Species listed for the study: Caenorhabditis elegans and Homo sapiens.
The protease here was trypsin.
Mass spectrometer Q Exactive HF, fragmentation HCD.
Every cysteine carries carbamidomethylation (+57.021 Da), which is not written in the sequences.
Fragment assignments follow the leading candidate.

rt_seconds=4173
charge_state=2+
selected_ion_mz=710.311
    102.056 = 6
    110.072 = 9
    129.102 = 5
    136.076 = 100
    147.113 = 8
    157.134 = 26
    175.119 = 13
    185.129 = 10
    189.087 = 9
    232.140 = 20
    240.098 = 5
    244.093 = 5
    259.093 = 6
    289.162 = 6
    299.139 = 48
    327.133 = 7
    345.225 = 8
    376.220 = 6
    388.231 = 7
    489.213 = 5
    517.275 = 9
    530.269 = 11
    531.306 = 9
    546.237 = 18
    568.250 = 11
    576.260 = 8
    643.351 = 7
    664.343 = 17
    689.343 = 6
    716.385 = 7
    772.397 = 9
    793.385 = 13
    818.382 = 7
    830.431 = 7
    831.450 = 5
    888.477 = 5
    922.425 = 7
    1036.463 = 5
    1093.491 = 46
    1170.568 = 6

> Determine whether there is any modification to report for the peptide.
Modifications to report: none.

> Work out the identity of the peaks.
175.119 -> y1 +R, 289.162 -> y2 +N, 388.231 -> y3 +V, 517.275 -> y4 +E, 664.343 -> y5 +F, 793.385 -> y6 +E, 922.425 -> y7 +E, 1036.463 -> y8 +N, 1093.491 -> y9 +G, 327.133 -> b2 +YY, 299.139 -> a2, 244.093 -> NE internal, 259.093 -> EE internal, 102.056 -> imm E, 136.076 -> imm Y

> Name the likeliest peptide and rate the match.
YYGNEEFEVNR [0.99]

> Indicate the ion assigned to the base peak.
The ion at m/z 136.076 is imm Y, corresponding to the immonium ion of tyrosine.

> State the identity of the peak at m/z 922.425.
The peak at m/z 922.425 is assigned to y7, which represents the last 7 residues (EEFEVNR), charge 1+.

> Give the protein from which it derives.
Heavy metal tolerance factor 1 (hmt-1, G5EFD4, Caenorhabditis elegans), residues 424 to 434; it is shared, with other genes numbering 1.